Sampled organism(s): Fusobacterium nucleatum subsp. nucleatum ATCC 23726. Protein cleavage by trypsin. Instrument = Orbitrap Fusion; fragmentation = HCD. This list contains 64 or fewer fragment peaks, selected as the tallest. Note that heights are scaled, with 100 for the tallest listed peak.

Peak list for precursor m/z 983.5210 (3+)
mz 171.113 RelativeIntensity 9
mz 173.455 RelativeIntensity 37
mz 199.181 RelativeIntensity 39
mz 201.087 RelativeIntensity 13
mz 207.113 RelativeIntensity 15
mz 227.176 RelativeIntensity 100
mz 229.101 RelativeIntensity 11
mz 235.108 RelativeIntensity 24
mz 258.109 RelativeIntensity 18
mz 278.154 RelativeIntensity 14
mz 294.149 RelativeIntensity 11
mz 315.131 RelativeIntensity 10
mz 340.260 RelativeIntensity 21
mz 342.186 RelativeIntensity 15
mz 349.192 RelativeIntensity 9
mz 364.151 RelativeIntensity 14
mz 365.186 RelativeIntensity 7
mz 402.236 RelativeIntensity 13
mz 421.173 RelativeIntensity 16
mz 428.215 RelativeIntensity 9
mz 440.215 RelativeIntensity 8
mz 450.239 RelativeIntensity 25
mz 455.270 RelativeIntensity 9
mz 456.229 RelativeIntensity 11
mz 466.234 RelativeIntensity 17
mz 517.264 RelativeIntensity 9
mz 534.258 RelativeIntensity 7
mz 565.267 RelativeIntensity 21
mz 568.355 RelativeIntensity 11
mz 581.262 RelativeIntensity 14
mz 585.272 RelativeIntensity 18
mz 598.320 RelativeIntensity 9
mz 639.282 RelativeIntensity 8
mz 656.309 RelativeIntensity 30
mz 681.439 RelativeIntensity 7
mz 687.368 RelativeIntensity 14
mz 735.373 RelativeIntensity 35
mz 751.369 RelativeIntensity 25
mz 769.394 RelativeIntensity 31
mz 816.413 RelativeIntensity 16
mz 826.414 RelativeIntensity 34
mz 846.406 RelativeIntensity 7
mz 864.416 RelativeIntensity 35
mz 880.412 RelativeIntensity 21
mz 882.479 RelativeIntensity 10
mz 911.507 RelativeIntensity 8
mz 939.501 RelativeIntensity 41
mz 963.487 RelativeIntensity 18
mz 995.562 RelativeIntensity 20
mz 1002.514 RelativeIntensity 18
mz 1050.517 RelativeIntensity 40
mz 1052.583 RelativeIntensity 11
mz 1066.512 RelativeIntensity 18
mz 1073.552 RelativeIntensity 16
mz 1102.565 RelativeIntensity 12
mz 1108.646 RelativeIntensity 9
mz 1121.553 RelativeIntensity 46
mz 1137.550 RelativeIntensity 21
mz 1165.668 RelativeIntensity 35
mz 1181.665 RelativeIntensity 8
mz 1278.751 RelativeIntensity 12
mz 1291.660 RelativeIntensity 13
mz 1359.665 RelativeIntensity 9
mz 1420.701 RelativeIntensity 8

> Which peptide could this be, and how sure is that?
ILIPM[Oxidation]INEAIGIYAEGIASVEGIDTAMK (good); or ILIPMINEAIGIYAEGIASVEGIDTAM[Oxidation]K (speculative)

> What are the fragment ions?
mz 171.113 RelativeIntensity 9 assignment none
mz 173.455 RelativeIntensity 37 assignment none
mz 199.181 RelativeIntensity 39 assignment a2
mz 201.087 RelativeIntensity 13 assignment none
mz 207.113 RelativeIntensity 15 assignment none
mz 227.176 RelativeIntensity 100 assignment b2
mz 229.101 RelativeIntensity 11 assignment none
mz 235.108 RelativeIntensity 24 assignment none
mz 258.109 RelativeIntensity 18 assignment internal AEG
mz 278.154 RelativeIntensity 14 assignment y2
mz 294.149 RelativeIntensity 11 assignment none
mz 315.131 RelativeIntensity 10 assignment internal NEA
mz 340.260 RelativeIntensity 21 assignment b3
mz 342.186 RelativeIntensity 15 assignment none
mz 349.192 RelativeIntensity 9 assignment y3
mz 364.151 RelativeIntensity 14 assignment internal YAE
mz 365.186 RelativeIntensity 7 assignment none
mz 402.236 RelativeIntensity 13 assignment none
mz 421.173 RelativeIntensity 16 assignment internal YAEG
mz 428.215 RelativeIntensity 9 assignment internal INEA
mz 440.215 RelativeIntensity 8 assignment none
mz 450.239 RelativeIntensity 25 assignment y4
mz 455.270 RelativeIntensity 9 assignment none
mz 456.229 RelativeIntensity 11 assignment none
mz 466.234 RelativeIntensity 17 assignment none
mz 517.264 RelativeIntensity 9 assignment none
mz 534.258 RelativeIntensity 7 assignment none
mz 565.267 RelativeIntensity 21 assignment y5
mz 568.355 RelativeIntensity 11 assignment none
mz 581.262 RelativeIntensity 14 assignment none
mz 585.272 RelativeIntensity 18 assignment none
mz 598.320 RelativeIntensity 9 assignment none
mz 639.282 RelativeIntensity 8 assignment none
mz 656.309 RelativeIntensity 30 assignment none
mz 681.439 RelativeIntensity 7 assignment none
mz 687.368 RelativeIntensity 14 assignment none
mz 735.373 RelativeIntensity 35 assignment y7
mz 751.369 RelativeIntensity 25 assignment none
mz 769.394 RelativeIntensity 31 assignment none
mz 816.413 RelativeIntensity 16 assignment none
mz 826.414 RelativeIntensity 34 assignment none
mz 846.406 RelativeIntensity 7 assignment y8-H2O
mz 864.416 RelativeIntensity 35 assignment y8
mz 880.412 RelativeIntensity 21 assignment none
mz 882.479 RelativeIntensity 10 assignment none
mz 911.507 RelativeIntensity 8 assignment none
mz 939.501 RelativeIntensity 41 assignment none
mz 963.487 RelativeIntensity 18 assignment y9
mz 995.562 RelativeIntensity 20 assignment none
mz 1002.514 RelativeIntensity 18 assignment none
mz 1050.517 RelativeIntensity 40 assignment y10
mz 1052.583 RelativeIntensity 11 assignment none
mz 1066.512 RelativeIntensity 18 assignment none
mz 1073.552 RelativeIntensity 16 assignment none
mz 1102.565 RelativeIntensity 12 assignment none
mz 1108.646 RelativeIntensity 9 assignment none
mz 1121.553 RelativeIntensity 46 assignment y11
mz 1137.550 RelativeIntensity 21 assignment none
mz 1165.668 RelativeIntensity 35 assignment none
mz 1181.665 RelativeIntensity 8 assignment b11
mz 1278.751 RelativeIntensity 12 assignment none
mz 1291.660 RelativeIntensity 13 assignment y13
mz 1359.665 RelativeIntensity 9 assignment none
mz 1420.701 RelativeIntensity 8 assignment y14

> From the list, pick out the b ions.
b2, b3 and b11.